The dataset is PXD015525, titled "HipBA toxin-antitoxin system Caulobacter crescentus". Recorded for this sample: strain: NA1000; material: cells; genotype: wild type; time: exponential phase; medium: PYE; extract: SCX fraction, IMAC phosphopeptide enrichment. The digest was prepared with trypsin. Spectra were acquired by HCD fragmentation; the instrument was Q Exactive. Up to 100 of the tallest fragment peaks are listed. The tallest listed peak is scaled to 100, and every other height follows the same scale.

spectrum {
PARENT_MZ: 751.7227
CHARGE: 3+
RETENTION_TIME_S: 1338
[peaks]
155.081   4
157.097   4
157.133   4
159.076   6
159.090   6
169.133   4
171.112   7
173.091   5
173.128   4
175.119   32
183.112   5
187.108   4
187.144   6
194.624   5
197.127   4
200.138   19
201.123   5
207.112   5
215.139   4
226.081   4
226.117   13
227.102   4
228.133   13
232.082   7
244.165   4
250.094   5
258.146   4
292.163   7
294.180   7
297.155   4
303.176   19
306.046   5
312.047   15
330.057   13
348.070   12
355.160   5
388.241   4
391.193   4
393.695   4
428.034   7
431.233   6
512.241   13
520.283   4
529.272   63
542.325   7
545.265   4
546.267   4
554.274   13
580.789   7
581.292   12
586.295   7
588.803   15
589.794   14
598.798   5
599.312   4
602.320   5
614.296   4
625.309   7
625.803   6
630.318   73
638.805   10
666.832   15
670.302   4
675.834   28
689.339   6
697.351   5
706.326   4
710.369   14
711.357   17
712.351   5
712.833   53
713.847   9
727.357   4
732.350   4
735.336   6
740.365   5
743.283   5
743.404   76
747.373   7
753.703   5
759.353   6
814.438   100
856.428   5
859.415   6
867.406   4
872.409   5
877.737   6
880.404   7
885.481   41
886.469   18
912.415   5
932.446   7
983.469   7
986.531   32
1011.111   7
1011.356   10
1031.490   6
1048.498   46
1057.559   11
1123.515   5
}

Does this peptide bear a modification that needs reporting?
Negative.

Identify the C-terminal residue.
Arginine, i.e. R.

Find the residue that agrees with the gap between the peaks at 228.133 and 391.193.
The residue matching the gap of 163.060 is tyrosine (Y), residue mass 163.063.

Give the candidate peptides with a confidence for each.
QVYKPSSTFSAATAAITPEQR
Confidence: 99%

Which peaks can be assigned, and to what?
int AT-H2O 155.08
int SA 159.08
int AT 173.09
y1+ 175.12
int IT-CO 187.14
int IT-H2O 197.13
a2+ 200.14
int IT 215.14
int PE 227.10
b2+ 228.13
int YK 292.16
y2+ 303.18
int PEQ 355.16
b3+ 391.19
y4-NH3+ 512.24
y10-H2O++ 520.28
y4+ 529.27
b10-H2O++ 554.27
b11-H2O++ 589.79
b11++ 598.80
b5-NH3+ 599.31
b12-H2O++ 625.31
b12-NH3++ 625.80
y5+ 630.32
b13-H2O++ 675.83
b14-H2O++ 711.36
y6+ 743.40
b15-NH3++ 747.37
y7+ 814.44
y17-NH3++ 859.42
y8+ 885.48
y9+ 986.53
y10+ 1057.56

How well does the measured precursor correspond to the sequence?
Calculated m/z 751.7218 implies an error of +1.1 ppm.

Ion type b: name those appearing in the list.
b2, b3 and b11.